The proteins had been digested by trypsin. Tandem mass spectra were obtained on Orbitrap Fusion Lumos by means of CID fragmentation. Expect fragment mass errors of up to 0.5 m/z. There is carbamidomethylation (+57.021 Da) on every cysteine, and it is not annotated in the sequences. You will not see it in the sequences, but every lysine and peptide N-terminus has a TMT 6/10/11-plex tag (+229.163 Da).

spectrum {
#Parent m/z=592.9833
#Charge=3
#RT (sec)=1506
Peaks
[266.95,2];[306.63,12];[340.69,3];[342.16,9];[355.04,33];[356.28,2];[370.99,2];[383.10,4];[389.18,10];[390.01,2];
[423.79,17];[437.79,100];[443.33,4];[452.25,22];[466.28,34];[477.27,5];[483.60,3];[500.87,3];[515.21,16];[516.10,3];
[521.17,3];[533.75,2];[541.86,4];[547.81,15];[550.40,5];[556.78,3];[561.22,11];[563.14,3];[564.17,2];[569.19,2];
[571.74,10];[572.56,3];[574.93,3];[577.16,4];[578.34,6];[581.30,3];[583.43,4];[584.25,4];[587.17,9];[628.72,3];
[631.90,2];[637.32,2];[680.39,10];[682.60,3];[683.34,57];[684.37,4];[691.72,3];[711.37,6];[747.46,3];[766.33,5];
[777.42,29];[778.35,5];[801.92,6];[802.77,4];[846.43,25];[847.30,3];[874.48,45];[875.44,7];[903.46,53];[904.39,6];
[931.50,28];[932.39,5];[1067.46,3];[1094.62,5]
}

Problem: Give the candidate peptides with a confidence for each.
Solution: GGGGGPAYGPPPSLHAR 99%

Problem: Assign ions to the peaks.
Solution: b6++ (306.63), y6++ (340.69), b7++ (342.16), y7++ or y11+++ (389.18), b8++ (423.79), y8++ (437.79), b9++ (452.25), y9++ (466.28), b10++ (500.87), b5+ (515.21), b5+ iso1 (516.10), y10++ (547.81), parent-H2O+++ (587.17), y12++ (631.90), y6+ (680.39), b7+ (683.34), b7+ iso1 (684.37), b15++ (766.33), y7+ (777.42), y7+ iso1 (778.35), b16++ (801.92), b8+ (846.43), b8+ iso1 (847.30), y8+ (874.48), y8+ iso1 (875.44), b9+ (903.46), b9+ iso1 (904.39), y9+ (931.50), y9+ iso1 (932.39), y10+ (1094.62)

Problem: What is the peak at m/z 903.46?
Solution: m/z 903.46 represents b9+, namely the first 9 residues (GGGGGPAYG), charge 1+.